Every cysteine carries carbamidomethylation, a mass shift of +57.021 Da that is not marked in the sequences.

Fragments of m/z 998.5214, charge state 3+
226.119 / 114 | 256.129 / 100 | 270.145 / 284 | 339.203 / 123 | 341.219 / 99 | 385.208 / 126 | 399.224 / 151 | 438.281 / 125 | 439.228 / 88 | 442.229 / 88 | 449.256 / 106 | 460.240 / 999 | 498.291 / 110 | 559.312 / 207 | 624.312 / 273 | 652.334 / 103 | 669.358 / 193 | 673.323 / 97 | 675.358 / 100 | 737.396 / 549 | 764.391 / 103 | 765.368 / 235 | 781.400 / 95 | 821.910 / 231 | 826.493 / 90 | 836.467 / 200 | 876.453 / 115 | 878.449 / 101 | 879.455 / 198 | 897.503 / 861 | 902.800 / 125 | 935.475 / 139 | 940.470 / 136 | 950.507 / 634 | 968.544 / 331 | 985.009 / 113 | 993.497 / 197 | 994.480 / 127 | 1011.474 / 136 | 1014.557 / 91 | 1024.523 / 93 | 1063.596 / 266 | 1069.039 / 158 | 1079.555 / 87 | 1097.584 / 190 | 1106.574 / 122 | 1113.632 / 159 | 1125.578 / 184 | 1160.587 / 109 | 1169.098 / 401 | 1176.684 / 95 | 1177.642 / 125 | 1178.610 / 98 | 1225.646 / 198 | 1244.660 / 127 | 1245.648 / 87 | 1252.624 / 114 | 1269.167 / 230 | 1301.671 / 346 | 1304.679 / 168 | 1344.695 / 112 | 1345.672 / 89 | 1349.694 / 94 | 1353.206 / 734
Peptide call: VIDAVGNPQDLNLTEIGFEAPGAIVPSEK (prob. 90%)
Cleavages seen: 12 of 28
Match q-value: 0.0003
Neutral mass: 2992.542 Da
Residues whose order the peaks leave open: V1-A4, G6-N7, P8-N12, T14-I16, P21-I24, P26-K29
Ions assigned: 226.119 internal-APG | 339.203 internal-PGAI | 341.219 internal-LNL | 399.224 b4 | 442.229 y4-H2O | 449.256 y9 2+ | 460.240 y4 | 498.291 b5 | 559.312 y5 | 652.334 b7-NH3 | 669.358 b7 | 876.453 b9-H2O | 879.455 y17 2+ | 897.503 y9 | 968.544 y10 | 1097.584 y11 | 1244.660 y12 | 1301.671 y13 | 1349.694 b13
Likely also present: SSLPASLSLTRPCSETELLNVINATYR [z=3] - 385.208 b4 | 439.228 y3 | 624.312 y5 | 737.396 y6 | 836.467 y7 | 950.507 y8 | 1063.596 y9 | 1113.632 b11

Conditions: The sample: organism: Synechococcus; treatment: cyanophage infection. Digestion of the proteins employed trypsin. The mass spectrometer used was Q Exactive, with HCD as the fragmentation method.